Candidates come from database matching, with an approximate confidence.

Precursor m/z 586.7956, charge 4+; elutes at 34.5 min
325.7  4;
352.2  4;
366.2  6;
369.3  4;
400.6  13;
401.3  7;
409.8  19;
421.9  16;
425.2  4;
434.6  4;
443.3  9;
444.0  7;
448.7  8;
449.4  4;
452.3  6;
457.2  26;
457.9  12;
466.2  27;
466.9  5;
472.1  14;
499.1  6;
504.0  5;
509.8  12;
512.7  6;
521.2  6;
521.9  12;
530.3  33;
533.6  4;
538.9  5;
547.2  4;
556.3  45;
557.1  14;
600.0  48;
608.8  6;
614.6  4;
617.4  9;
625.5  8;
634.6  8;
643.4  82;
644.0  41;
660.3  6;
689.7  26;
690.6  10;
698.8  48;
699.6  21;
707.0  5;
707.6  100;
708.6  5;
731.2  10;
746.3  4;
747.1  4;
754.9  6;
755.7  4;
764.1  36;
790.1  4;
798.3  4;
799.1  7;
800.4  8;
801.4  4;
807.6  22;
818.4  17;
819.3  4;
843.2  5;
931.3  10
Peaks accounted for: y9^2+ (600.0) | y10^2+ (643.4) | y11^2+ (707.6) | y11^3+ (472.1) | y12^2+ (764.1) | y12^3+ (509.8) | y13^2+ (807.6) | b5 (660.3) | b6 (731.2) | b7^2+ (409.8) | b8 (931.3) | b9^2+ (530.3) | b11^2+ (617.4) | b7-H2O (800.4) | b7-H2O isotope (801.4)
Best hit: IRENM[Oxidation]ASLQSSPQH[Carbamidomethyl]QELFR
Match confidence: 40%
Close rivals: IRENM[Oxidation]ASLQSSPQHQE[Carbamidomethyl]LFR 30%
The peaks do not settle the modification site.
Neutral mass: 2343.153 Da

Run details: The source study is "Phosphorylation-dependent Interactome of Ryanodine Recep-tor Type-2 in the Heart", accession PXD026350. Taxon: Mus musculus. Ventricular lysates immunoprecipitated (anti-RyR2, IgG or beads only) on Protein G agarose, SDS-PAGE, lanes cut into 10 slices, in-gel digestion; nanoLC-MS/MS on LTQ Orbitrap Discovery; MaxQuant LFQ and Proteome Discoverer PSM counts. Sample conditions: material: heart ventricle lysate. The enzyme used for digestion was trypsin. The fragmentation method was CID, and the measurements were made on LTQ Orbitrap Discovery. Fragment masses are of low resolution, good to about 0.5 m/z.